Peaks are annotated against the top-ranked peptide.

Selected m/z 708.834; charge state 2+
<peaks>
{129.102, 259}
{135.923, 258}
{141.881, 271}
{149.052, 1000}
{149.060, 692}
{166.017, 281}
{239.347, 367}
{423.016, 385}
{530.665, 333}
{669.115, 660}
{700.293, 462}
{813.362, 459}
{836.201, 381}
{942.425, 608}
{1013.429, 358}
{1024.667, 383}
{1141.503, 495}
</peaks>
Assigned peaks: 700.293 b5 | 813.362 b6 | 942.425 b7 | 1141.503 b9 | 129.102 y1-H2O
Candidate: [Formyl]-QREEEIEAQEK (long shot)

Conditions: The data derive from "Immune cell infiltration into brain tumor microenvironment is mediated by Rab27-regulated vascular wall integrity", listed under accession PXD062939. Taxon: Mus musculus. Recorded for this sample: genotype: Rab27a/b double heterozygous; time: 3 months of age. Digestion enzyme: trypsin. Recorded on Orbitrap Fusion.